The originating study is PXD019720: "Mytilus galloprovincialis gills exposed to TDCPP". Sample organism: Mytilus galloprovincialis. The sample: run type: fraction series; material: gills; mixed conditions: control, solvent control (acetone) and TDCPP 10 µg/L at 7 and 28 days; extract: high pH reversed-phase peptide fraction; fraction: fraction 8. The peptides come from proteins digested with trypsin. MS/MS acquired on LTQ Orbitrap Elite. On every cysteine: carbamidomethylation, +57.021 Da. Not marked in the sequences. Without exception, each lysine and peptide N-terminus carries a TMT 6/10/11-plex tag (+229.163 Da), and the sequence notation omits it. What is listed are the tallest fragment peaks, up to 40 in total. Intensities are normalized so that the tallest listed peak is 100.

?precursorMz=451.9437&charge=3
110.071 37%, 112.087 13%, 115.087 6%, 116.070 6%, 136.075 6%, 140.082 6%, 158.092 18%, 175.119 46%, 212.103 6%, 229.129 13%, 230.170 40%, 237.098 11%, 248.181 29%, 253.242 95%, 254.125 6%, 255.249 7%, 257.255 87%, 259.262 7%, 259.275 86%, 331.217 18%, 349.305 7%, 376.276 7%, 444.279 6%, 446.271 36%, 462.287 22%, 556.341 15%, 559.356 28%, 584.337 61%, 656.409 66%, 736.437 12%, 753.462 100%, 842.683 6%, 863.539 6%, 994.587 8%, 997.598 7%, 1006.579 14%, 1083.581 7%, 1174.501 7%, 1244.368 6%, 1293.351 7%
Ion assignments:
* 175.119 = y1 +R
* 446.271 = y4 +SLA
* 559.356 = y5 +L
* 656.409 = y6 +P
* 753.462 = y7 +P
* 331.217 = b1 +T
* 158.092 = y1-NH3
* 229.129 = y2-NH3
* 736.437 = y7-NH3
* 1006.579 = y9-NH3
* 584.337 = b3-NH3
* 112.087 = imm(R-NH3)
* 230.170 = whole tag
First choice: TNRPPLSLAR (secure, 99%)
Mass error: +0.1 ppm
Source protein: Large subunit ribosomal protein L18e (MGAL_10B006662, A0A8B6FZD9)
Location: 56-65
Measured neutral mass: 1352.809 Da
Order taken from the database: N2-R3, S7-A9